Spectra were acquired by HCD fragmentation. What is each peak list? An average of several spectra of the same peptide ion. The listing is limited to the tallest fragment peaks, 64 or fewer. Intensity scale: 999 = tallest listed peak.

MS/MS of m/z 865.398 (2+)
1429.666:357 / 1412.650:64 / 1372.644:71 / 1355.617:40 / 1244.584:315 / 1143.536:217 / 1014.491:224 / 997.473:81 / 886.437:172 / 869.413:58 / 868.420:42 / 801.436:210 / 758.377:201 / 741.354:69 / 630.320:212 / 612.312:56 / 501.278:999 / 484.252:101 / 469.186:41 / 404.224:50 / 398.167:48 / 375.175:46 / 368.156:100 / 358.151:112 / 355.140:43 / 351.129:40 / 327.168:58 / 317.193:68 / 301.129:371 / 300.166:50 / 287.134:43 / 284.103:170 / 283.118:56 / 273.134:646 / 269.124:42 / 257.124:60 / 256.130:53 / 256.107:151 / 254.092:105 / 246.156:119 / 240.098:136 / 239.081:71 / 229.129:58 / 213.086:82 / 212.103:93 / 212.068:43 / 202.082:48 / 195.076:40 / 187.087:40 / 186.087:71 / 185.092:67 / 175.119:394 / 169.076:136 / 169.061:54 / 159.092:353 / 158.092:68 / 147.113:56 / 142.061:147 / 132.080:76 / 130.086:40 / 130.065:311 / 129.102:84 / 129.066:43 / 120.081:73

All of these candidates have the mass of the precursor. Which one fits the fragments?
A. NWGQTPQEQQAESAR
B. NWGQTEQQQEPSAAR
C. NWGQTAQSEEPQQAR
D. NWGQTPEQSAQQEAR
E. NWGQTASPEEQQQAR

B, which is NWGQTEQQQEPSAAR. Matched b and y ions: 8 for A, 15 for B, 8 for C, 9 for D and 9 for E.

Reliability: secure, 99%
Ion assignments: 175.119 y1; 246.156 y2; 317.193 y3; 404.224 y4; 501.278 y5; 630.320 y6; 758.377 y7; 886.437 y8; 1014.491 y9; 1143.536 y10; 1244.584 y11; 1372.644 y12; 1429.666 y13; 301.129 b2; 358.151 b3; 158.092 y1-NH3; 229.129 y2-NH3; 300.166 y3-NH3; 484.252 y5-NH3; 612.312 y6-H2O; 741.354 y7-NH3; 868.420 y8-H2O; 869.413 y8-NH3; 997.473 y9-NH3; 1355.617 y12-NH3; 1412.650 y13-NH3; 283.118 b2-H2O; 284.103 b2-NH3; 469.186 b4-NH3; 273.134 a2; 185.092 int(PS); 186.087 int(GQ); 256.130 int(PSA); 257.124 int(QQ); 269.124 int(GQT-H2O); 287.134 int(GQT); 327.168 int(PSAA); 159.092 immonium W